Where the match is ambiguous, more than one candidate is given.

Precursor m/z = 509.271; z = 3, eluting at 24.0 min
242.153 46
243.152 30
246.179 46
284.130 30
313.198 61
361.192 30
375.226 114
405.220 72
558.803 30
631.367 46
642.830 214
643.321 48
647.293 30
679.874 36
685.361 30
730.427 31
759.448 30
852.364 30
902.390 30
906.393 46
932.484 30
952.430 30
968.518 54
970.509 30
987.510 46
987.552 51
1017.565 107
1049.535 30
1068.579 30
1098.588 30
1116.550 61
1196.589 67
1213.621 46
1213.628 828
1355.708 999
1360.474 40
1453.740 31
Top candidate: AVAAPEGGNKENAAVK [90%]
Modifications: none
Monoisotopic mass: 1524.7896 Da
Matched intensity: 45%
Backbone bonds with an ion: 7 of 15
Neutral mass: 1524.791 Da
Order taken from the database: A1-V2, G7-N9, K10-A14, V15-K16
Interpreted peaks:
| m/z | ion |
|---|---|
| 242.15 | b3 |
| 246.18 | y2 |
| 642.83 | y13 2+ |
| 759.45 | y7 |
| 970.51 | y10-NH3 |
| 987.51 | y10 |
| 1116.55 | y11 |
| 1196.59 | y12-NH3 |
| 1213.62 | y12 |
| 1355.71 | y14 |

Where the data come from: Source organism: Xenopus laevis. The study asks which chromatin-bound and nuclear proteins interact with Polo-like kinase 1 during unperturbed DNA replication in Xenopus egg extracts. Sperm nuclei replicated in extract for 15 or 60 minutes were cross-linked, their chromatin was sheared, and it was immunoprecipitated with anti-Plk1 or pre-immune control serum before shotgun proteomics. Conditions of this sample: material: chromatin immunoprecipitate from sperm nuclei replicated in egg extract; extract: formaldehyde cross-linked chromatin immunoprecipitation, in-gel tryptic digest. Digest: trypsin. Data acquired on TripleTOF 4600.